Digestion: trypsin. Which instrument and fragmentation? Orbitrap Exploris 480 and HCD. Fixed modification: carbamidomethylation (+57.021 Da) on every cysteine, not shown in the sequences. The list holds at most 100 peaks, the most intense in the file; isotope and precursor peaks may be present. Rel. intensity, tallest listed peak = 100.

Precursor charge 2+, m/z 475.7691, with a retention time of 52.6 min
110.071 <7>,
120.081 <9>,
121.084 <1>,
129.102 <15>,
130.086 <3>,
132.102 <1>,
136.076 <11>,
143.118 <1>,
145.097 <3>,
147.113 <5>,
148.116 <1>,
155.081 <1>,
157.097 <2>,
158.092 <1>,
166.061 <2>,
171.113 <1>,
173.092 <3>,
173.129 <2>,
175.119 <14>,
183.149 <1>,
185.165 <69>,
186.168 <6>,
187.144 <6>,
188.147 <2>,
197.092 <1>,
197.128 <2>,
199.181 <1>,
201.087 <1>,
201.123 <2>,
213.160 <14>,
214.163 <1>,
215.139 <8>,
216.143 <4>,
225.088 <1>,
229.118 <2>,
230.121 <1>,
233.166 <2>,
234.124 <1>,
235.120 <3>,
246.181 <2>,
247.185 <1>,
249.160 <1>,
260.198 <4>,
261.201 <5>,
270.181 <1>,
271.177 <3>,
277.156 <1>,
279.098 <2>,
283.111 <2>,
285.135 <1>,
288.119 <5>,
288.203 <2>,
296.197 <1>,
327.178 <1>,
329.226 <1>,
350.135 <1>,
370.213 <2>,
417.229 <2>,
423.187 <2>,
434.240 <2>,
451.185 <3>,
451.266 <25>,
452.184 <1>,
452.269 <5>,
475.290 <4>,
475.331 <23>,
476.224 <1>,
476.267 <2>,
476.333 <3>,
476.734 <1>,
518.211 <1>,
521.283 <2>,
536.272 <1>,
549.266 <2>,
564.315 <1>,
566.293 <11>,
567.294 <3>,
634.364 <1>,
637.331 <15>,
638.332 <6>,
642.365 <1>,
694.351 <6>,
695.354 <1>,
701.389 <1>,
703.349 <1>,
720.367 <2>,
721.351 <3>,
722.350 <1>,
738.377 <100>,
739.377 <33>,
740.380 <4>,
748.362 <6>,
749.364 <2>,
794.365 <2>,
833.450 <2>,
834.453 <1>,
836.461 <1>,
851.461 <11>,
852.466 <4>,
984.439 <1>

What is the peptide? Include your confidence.
VITADYLR
Confidence: 0.99

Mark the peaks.
y1 (175.12) | y2 (288.20) | y3 (451.27) | y4 (566.29) | y5 (637.33) | y6 (738.38) | y7 (851.46) | b2 (213.16) | y1-NH3 (158.09) | y2-NH3 (271.18) | y3-NH3 (434.24) | y4-NH3 (549.27) | y6-H2O (720.37) | y6-NH3 (721.35) | y7-H2O (833.45) | y7-H2O^2+ (417.23) | b3-H2O (296.20) | a2 (185.17) | int(TA-CO) (145.10) | int(TA-H2O) (155.08) | int(TA) (173.09) | int(IT-CO) (187.14) | int(IT-H2O) (197.13) | int(IT) (215.14) | int(YL-CO) (249.16) | int(YL) (277.16) | int(DY) (279.10) | int(TAD) (288.12) | int(ADY) (350.14) | int(TADY) (451.19) | immonium Y (136.08) | a2 13C (186.17) | int(IT-CO) 13C (188.15) | b2 13C (214.16) | int(TADY) 13C (452.18) | y3 13C (452.27) | y4 13C (567.29) | y5 13C (638.33) | y6-NH3 13C (722.35) | y6 13C (739.38) | y6 13C2 (740.38) | y7-H2O 13C (834.45) | y7 13C (852.47)

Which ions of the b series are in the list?
b2.

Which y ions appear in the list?
y1, y2, y3, y4, y5, y6 and y7.

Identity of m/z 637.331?
The peak at m/z 637.331 is assigned to y5, which represents the last 5 residues (ADYLR), charge 1+.